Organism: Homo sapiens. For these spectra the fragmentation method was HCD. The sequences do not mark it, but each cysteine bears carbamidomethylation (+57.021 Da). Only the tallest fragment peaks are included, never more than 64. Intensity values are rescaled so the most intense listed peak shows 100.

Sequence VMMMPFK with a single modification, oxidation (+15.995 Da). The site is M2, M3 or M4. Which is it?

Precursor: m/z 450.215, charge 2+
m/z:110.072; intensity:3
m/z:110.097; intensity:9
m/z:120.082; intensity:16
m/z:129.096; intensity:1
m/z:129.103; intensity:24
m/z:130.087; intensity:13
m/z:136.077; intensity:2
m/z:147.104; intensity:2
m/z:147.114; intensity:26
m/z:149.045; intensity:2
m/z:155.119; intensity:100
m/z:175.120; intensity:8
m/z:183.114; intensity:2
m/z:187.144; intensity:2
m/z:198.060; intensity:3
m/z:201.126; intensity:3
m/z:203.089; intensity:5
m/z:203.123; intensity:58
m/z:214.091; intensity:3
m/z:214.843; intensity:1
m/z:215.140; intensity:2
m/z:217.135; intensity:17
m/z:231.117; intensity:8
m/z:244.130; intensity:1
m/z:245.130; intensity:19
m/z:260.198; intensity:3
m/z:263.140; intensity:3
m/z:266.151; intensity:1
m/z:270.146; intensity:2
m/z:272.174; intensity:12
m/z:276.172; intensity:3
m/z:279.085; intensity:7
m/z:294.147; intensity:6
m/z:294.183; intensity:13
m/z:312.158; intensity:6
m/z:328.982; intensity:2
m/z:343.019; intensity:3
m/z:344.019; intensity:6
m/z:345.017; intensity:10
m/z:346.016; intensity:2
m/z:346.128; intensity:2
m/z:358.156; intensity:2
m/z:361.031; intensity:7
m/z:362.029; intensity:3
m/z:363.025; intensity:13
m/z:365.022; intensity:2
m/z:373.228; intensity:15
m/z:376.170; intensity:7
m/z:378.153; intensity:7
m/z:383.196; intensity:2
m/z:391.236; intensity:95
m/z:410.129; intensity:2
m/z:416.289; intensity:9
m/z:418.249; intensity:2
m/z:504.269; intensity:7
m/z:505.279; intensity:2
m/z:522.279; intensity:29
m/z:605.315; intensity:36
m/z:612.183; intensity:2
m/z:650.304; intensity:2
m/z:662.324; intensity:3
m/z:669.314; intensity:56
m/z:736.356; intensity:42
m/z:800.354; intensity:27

ion(s): b2 at 231.117 and y5 at 669.314 | fits: M3 | does not fit: M2. M3 fits b3 at 378.153 and y4 at 522.279; the alternative, M4, fails to. Result: site M3, VMM[Oxidation]MPFK.

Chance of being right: 99%
Peak annotations:
imm F: 120.08
y1-H2O: 129.10
y1-NH3: 130.09
y1: 147.11
a2: 203.12
internal-PF-CO: 217.14
b2: 231.12
internal-PF: 245.13
y2-H2O: 276.17
internal-MM[Oxidation]: 279.09
y2: 294.18
y3-H2O: 373.23
internal-MPF: 376.17
b3: 378.15
y3: 391.24
internal-MM[Oxidation]M: 410.13
y4-H2O: 504.27
y4: 522.28
y5-CH4SO: 605.32
y5: 669.31
y6-CH4SO: 736.36
y6: 800.35